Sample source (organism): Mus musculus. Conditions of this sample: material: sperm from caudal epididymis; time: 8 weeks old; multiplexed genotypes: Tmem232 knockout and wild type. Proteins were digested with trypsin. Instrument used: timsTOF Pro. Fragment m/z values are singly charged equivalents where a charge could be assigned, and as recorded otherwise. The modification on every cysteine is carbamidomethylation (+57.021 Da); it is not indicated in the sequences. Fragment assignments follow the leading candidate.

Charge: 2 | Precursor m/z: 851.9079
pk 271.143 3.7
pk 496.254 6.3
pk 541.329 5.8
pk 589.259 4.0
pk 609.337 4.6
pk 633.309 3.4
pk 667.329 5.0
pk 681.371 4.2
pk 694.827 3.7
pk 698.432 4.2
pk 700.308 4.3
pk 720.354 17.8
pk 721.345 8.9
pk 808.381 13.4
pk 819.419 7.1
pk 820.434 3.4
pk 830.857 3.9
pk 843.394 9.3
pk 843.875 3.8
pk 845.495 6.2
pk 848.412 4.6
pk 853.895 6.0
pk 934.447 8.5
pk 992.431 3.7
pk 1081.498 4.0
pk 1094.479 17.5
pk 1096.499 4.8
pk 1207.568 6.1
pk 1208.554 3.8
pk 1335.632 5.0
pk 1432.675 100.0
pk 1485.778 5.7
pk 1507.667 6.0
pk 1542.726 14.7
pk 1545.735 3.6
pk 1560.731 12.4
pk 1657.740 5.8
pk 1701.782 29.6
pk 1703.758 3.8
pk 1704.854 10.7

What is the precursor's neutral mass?
1701.801 Da [(m/z − 1.00728) × 2].

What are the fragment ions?
633.309: y5, 720.354: y6 +S, 819.419: y7 +V, 934.447: y8 +D, 1094.479: y9 +C, 1207.568: y10 +L, 1335.632: y12 +GA, 1432.675: y13 +P, 1560.731: y14 +Q, 271.143: b3 +AAQ, 496.254: b6 +PGA, 609.337: b7 +L, 1542.726: y14-H2O, 843.394: precursor-NH3^2

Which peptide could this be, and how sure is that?
AAQPGALCDVSEELSR [0.99]

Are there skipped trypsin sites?
Count: 0.